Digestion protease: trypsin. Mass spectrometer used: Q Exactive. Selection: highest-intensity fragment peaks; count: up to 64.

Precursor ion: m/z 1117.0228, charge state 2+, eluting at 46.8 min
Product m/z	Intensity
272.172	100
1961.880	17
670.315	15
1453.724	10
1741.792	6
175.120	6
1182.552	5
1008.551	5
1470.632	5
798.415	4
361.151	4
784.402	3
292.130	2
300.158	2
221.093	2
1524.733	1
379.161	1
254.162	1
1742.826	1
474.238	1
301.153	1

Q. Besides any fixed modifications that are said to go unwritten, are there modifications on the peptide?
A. Yes. Mods: carbamidomethylation on C7 and carbamidomethylation on C10.

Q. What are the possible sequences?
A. {"GYASIGC(cam)APC(cam)TSPIKPGEDPR": "firm"}

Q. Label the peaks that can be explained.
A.
y1: 175.12
b2: 221.09
y2-H2O: 254.16
y2: 272.17
b3: 292.13
b4-H2O: 361.15
b4: 379.16
b5-H2O: 474.24
y6: 670.32
y7: 798.42
y9: 1008.55
y13: 1453.72
y14: 1524.73
y16: 1741.79
b19: 1961.88

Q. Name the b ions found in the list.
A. b2, b3, b4 and b19.

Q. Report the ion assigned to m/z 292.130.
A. At m/z 292.130: b3, corresponding to the first 3 residues (GYA), charge 1+.